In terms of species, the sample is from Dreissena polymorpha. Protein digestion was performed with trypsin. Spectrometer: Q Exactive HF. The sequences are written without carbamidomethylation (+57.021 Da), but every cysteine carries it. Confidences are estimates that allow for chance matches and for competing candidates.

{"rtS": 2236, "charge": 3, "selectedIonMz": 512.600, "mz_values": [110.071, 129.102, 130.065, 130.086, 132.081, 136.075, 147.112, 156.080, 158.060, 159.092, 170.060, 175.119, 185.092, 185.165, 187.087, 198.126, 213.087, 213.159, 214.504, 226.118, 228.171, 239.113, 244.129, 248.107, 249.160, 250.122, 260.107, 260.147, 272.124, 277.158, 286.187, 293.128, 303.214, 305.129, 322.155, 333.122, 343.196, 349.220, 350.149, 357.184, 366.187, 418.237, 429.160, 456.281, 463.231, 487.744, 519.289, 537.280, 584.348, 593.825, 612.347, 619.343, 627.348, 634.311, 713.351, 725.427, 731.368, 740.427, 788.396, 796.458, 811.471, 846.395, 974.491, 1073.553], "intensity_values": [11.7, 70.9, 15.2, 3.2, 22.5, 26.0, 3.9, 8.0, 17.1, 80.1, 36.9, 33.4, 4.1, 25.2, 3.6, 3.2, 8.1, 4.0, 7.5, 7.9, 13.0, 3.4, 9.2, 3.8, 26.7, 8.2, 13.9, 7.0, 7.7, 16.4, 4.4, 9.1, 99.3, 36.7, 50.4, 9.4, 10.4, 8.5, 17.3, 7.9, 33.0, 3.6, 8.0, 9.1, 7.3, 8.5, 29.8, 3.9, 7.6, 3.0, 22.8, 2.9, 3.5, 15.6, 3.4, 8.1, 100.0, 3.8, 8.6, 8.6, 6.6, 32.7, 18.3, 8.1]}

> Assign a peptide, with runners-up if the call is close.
{"WYIVKDPDTDKR": "near certain, 99%"}

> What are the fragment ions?
m/z 136.075: imm. Y
m/z 159.092: imm. W
m/z 175.119: y1+
m/z 185.092: internal DP-CO
m/z 185.165: internal IV-CO
m/z 213.087: internal DP
m/z 213.159: internal IV
m/z 228.171: internal VK
m/z 244.129: internal KD
m/z 260.147: y4++
m/z 286.187: y2-NH3+
m/z 303.214: y2+
m/z 322.155: a2+
m/z 343.196: internal VKD
m/z 350.149: b2+
m/z 357.184: y6-H2O++
m/z 366.187: y6++
m/z 418.237: y3+
m/z 429.160: internal DPDT
m/z 456.281: internal IVKD
m/z 463.231: b3+
m/z 487.744: y8++
m/z 519.289: y4+
m/z 537.280: y9++
m/z 593.825: y10++
m/z 634.311: y5+
m/z 713.351: y6-H2O+
m/z 731.368: y6+
m/z 788.396: b6-NH3+
m/z 846.395: y7+
m/z 974.491: y8+
m/z 1073.553: y9+

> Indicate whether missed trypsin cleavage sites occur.
2 left uncut: after K5 and K11.

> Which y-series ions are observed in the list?
y1, y2, y3, y4, y5, y6, y7, y8, y9 and y10.